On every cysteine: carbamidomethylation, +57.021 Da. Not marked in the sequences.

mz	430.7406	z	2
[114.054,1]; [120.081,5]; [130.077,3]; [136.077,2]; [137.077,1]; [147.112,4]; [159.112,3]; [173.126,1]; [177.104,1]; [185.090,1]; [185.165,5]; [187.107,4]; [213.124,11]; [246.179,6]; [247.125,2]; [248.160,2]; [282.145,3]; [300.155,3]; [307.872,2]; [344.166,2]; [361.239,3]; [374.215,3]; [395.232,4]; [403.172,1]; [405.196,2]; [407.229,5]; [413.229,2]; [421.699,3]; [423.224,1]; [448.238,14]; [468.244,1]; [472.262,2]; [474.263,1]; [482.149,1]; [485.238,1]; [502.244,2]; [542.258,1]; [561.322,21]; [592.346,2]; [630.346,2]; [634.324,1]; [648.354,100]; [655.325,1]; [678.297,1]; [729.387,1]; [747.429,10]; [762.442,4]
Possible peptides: {"[+42.0106]-AVSLSDVK": 0.99}
Calculated monoisotopic mass: 859.4651 Da | Error: +1.8 ppm | Matched intensity: 73% | Bond coverage: 6 of 7 | Protein: Elongation factor 1-delta-like isoform X1 (E5676_scaffold248G004630, A0A5A7UL72) | Species: Cucumis melo | Residues the ladder does not order: S5-D6
Peak labels: 648.35 -> y(6), 561.32 -> y(5), 448.24 -> y(4), 213.12 -> b(2), 747.43 -> y(7), 246.18 -> y(2), 147.11 -> y(1), 187.11 -> internal VS, 395.23 -> b(4)-H2O, 159.11 -> internal VS-CO, 300.16 -> b(3), 282.15 -> b(3)-H2O, 374.22 -> y(7)^2, 630.35 -> y(6)-H2O, 114.05 -> b(1)

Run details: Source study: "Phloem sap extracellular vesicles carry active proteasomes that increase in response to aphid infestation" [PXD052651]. The sample material stems from Cucumis melo var. momordica. The sample: material: phloem sap extracellular vesicles. The protein sample was treated with trypsin for digestion. MS/MS acquired on TripleTOF 5600.